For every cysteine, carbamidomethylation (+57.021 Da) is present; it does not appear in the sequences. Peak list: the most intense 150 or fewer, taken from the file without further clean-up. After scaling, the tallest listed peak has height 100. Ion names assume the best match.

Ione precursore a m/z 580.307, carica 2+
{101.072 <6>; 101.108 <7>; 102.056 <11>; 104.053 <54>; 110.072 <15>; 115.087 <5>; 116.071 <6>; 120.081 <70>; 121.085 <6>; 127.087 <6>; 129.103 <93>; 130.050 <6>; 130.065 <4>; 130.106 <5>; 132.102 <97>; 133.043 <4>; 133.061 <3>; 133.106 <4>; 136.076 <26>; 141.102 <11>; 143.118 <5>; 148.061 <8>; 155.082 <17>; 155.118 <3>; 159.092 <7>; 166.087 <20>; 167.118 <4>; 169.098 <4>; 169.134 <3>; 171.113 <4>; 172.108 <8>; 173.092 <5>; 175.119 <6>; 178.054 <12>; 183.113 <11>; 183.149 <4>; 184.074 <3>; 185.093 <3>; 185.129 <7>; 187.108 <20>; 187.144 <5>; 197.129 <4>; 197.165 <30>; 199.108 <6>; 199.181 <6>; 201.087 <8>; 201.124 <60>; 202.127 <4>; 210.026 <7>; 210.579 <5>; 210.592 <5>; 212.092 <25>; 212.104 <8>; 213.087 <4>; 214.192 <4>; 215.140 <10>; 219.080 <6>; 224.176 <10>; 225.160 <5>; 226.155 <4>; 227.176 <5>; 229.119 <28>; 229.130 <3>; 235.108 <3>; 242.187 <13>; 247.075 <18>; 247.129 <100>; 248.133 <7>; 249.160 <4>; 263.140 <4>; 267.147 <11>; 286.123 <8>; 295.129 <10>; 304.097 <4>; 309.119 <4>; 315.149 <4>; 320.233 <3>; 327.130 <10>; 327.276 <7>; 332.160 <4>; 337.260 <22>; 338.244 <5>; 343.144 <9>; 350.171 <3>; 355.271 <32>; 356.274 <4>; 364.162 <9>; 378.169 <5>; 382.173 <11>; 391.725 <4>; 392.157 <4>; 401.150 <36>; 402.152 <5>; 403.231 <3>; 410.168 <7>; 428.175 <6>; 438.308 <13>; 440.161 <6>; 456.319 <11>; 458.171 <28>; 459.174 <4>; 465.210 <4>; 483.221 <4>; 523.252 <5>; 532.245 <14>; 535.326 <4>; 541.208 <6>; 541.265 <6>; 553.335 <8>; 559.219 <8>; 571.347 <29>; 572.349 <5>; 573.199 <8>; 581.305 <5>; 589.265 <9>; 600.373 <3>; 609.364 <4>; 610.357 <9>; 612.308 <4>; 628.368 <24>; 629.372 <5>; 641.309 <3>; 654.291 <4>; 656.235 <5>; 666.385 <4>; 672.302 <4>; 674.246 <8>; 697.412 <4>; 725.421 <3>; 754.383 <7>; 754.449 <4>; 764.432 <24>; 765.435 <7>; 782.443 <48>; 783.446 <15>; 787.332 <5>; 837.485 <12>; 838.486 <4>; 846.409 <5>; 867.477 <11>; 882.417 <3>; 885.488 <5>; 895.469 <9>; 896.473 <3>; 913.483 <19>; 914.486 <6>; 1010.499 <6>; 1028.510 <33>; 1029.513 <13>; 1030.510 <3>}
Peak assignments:
ion	m/z
a_1	101.108
imm. M	104.053
GP-CO internal	127.087
y_1	132.102
y_1 M+1	133.106
GP internal	155.082
LT-CO internal	187.144
LT-H2O internal	197.129
LL-CO internal	199.181
GPG internal	212.104
a_2	214.192
LT internal	215.140
MD-CO internal	219.080
b_2-H2O	224.176
b_2-NH3	225.160
LL internal	227.176
y_2-H2O	229.119
b_2	242.187
MD internal	247.075
y_2	247.129
y_2 M+1	248.133
PGM internal	286.123
GMD internal	304.097
DGPG internal	327.130
a_3	327.276
b_3-H2O	337.260
b_3-NH3	338.244
GPGM internal	343.144
b_3	355.271
b_3 M+1	356.274
y_3	378.169
b_8^2+	391.725
PGMD internal	401.150
PGMD internal M+1	402.152
b_4-H2O	438.308
b_4	456.319
y_5	532.245
b_5-H2O	553.335
b_5	571.347
b_5 M+1	572.349
y_6	589.265
a_6	600.373
b_6-H2O	610.357
b_6	628.368
b_6 M+1	629.372
b_7	725.421
a_8	754.449
b_8-H2O	764.432
b_8-H2O M+1	765.435
b_8	782.443
b_8 M+1	783.446
y_8-H2O	787.332
a_9	885.488
b_9-H2O	895.469
b_9-H2O M+1	896.473
b_9	913.483
b_9 M+1	914.486
b_10-H2O	1010.499
b_10	1028.510
b_10 M+1	1029.513
b_10 M+2	1030.510
Likeliest peptide: KLLTDGPGMDL 0.99
Chemical formula: C50H86N12O17S | Calculated mass: 1158.5955 Da | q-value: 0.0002 | Neutral mass: 1158.599 Da

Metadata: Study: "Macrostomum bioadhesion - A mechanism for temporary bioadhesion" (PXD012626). Sample organism: Macrostomum lignano. Sample conditions: strain: DV1; material: tail tissue; extract: deglycosylated. The peptides result from digestion with Lys-N. Precursors were fragmented using HCD; instrument: Q Exactive.